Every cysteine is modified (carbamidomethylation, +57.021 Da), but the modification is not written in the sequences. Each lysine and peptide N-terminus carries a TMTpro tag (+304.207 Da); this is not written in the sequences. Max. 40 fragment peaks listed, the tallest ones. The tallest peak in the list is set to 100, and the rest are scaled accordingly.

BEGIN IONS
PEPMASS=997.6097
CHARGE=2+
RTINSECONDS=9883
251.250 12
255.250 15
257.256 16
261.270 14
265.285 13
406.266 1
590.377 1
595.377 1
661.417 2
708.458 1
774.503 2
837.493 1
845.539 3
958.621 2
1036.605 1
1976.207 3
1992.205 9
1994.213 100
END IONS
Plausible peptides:
1. TALALAIAQELGSK (prob. 0.90)
Elemental formula: C77[13C]14H158N18[15N]4O26; Error: -1.0 ppm; Share of listed intensity explained: 59%; Backbone bonds with an ion: 9 of 13; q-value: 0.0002; Neutral mass: 1993.205 Da; Residues the ladder does not order: A2-L3, A8-Q9, G12-K14
Fragment matches: 1994.213 -> parent; 845.539 -> b6; 774.503 -> b5; 958.621 -> b7; 661.417 -> b4; 1036.605 -> y7; 708.458 -> y4; 406.266 -> b1; 837.493 -> y5; 590.377 -> b3; 595.377 -> y3

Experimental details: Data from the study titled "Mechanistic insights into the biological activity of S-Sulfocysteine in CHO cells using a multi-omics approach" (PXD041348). The sample comes from Cricetulus griseus. Conditions of this sample: run type: fraction series; strain: CHO-K1 GS; material: cells; extract: tryptic peptides, high pH reversed-phase fraction; fraction: fraction 4. enzyme=trypsin. Spectra were acquired on timsTOF Pro.